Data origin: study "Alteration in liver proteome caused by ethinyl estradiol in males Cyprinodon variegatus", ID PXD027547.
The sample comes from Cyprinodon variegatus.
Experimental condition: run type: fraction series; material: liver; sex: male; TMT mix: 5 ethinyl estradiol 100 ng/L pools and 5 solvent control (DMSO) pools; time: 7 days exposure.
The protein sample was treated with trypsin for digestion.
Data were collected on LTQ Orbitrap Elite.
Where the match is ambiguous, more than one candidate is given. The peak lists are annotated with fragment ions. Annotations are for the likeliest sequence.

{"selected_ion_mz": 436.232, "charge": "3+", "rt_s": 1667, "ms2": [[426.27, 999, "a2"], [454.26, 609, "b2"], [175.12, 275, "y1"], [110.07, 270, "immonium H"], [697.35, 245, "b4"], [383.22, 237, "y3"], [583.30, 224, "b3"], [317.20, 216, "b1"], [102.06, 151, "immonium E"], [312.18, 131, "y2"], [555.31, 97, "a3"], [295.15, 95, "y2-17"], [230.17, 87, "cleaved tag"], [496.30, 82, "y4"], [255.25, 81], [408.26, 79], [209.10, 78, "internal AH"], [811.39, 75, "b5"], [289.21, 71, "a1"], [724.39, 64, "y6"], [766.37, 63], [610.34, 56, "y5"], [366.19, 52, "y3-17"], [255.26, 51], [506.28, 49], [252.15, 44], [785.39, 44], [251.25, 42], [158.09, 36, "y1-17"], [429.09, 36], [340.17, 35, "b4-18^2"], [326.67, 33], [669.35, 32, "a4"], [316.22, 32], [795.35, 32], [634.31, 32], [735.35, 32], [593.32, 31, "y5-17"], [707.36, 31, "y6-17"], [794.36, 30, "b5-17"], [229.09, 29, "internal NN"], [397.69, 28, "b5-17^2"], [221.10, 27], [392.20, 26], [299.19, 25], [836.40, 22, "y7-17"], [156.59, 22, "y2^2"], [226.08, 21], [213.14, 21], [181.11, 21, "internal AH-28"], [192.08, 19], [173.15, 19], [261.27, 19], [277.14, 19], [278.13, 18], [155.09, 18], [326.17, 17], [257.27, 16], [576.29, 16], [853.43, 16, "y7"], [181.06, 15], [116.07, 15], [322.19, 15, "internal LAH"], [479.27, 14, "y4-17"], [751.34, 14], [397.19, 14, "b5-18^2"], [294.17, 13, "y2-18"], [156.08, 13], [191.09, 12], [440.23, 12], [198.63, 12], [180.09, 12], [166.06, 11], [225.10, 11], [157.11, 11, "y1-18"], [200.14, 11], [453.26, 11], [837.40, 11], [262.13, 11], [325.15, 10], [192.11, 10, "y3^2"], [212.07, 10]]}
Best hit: (tmt)-SHENNLAHR (prob. 99%)
Modifications: a TMT 6/10/11-plex tag on the N-terminus | Formula: C51[13C]4H88N19[15N]O17 | Monoisotopic mass: 1305.6741 Da | Bonds covered: 8 of 8 | From protein: protein-glutamine gamma-glutamyltransferase (A0A3Q2CZ39) | Residues: 15-23 | Taxon: Cyprinodon variegatus